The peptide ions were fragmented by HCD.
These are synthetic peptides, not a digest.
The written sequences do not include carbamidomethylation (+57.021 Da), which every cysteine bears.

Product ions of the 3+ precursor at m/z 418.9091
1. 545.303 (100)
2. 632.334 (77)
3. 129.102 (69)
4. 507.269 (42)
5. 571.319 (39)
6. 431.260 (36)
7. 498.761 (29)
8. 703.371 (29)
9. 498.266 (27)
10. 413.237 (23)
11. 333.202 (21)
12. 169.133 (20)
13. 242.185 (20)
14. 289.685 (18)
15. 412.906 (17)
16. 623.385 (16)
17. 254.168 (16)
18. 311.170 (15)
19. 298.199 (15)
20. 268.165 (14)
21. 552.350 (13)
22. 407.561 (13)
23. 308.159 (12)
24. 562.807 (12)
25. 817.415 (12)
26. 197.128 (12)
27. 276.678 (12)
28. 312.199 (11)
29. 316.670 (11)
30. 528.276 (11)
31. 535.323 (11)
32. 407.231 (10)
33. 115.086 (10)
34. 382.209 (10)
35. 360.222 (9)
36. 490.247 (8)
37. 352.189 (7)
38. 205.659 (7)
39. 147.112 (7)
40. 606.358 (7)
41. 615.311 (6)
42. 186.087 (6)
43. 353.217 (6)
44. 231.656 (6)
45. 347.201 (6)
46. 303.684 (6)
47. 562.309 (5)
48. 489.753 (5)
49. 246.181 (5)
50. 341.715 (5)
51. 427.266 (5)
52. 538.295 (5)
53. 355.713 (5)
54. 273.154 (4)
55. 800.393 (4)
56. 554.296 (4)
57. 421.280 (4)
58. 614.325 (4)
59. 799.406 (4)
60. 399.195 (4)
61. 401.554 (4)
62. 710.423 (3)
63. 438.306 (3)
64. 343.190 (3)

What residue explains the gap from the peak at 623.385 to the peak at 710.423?
Spacing 87.038 -> serine (S), residue mass 87.032.

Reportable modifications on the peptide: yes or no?
No modifications to list.

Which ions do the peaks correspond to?
y5 at 545.30; y6 at 632.33; y1-H2O at 129.10; y10^2+ at 507.27; y11^2+ at 571.32; y4 at 431.26; y10-NH3^2+ at 498.76; y7 at 703.37; y10-H2O^2+ at 498.27; p-NH3^3+ at 413.24; int. PV-CO at 169.13; b2 at 242.19; p-H2O^3+ at 412.91; b6 at 623.39; int. PVN at 311.17; b5-NH3^2+ at 268.17; b5 at 552.35; y6-NH3^2+ at 308.16; y11-NH3^2+ at 562.81; y8 at 817.42; int. PV at 197.13; b5^2+ at 276.68; b6^2+ at 312.20; y6^2+ at 316.67; y5-NH3 at 528.28; b5-NH3 at 535.32; int. PVNA at 382.21; y3 at 360.22; y7^2+ at 352.19; y1 at 147.11; b6-NH3 at 606.36; y6-NH3 at 615.31; int. NA at 186.09; b7-NH3^2+ at 347.20; b6-NH3^2+ at 303.68; y11-H2O^2+ at 562.31; y2 at 246.18; b7^2+ at 355.71; y5^2+ at 273.15; y8-NH3 at 800.39; b4-NH3 at 421.28; y6-H2O at 614.33; y8-H2O at 799.41; int. NANV at 399.20; b7 at 710.42; b4 at 438.31

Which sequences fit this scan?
{"LKPVNASNANVK": "99%"}

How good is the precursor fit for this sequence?
Referenced to the computed m/z of 418.9103, the error is -3.0 ppm.

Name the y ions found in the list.
y1, y2, y3, y4, y5, y6, y7, y8, y10 and y11.

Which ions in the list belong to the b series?
b2, b4, b5, b6 and b7.